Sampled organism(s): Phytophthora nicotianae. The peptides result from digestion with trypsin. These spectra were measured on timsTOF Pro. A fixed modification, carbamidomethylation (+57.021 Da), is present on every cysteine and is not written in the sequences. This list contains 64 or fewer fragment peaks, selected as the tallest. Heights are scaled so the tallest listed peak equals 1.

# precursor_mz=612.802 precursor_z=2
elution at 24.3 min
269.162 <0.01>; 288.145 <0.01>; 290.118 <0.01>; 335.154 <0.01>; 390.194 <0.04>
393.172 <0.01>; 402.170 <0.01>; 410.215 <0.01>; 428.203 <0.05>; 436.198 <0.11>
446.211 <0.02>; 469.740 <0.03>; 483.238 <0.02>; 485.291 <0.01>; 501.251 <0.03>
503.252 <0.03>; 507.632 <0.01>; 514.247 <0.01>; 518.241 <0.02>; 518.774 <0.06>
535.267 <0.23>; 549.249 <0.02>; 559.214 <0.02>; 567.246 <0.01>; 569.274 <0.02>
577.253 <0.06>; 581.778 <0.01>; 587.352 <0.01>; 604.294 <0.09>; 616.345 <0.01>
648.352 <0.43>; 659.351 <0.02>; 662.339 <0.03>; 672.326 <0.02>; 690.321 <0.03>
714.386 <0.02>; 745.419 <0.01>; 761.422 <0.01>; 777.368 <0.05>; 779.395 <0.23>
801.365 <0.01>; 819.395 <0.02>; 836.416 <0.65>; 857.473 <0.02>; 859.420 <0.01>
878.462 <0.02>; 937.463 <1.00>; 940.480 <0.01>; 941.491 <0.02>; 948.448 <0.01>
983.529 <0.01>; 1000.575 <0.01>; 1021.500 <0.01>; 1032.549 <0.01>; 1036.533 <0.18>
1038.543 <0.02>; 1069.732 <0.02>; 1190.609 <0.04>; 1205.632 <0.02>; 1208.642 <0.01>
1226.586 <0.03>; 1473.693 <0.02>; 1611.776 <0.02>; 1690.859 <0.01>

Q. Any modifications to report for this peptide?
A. Nope.

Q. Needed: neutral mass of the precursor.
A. M = (m/z − 1.00728) × 2 = 1223.589 Da.

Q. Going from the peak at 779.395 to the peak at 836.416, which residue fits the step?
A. The spacing of 57.021 matches glycine (G), whose residue mass is 57.021.

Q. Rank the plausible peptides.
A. GMVTGMIVTCR
Est. probability: 99%

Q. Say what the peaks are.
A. y2 +CR = 335.154 | y3 +T = 436.198 | y4 +V = 535.267 | y5 +I = 648.352 | y6 +M = 779.395 | y6 2+ = 390.194 | y7 +G = 836.416 | y8 +T = 937.463 | y9 +V = 1036.533 | y9 2+ = 518.774 | b5 = 446.211 | b6 +M = 577.253 | b7 +I = 690.321 | y4-NH3 = 518.241 | y7-NH3 = 819.395 | b5-H2O = 428.203 | b7-H2O = 672.326 | a7 = 662.339 | precursor-NH3 2+ = 604.294 | internal-TGM = 290.118

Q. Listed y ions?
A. y2, y3, y4, y5, y6, y7, y8 and y9.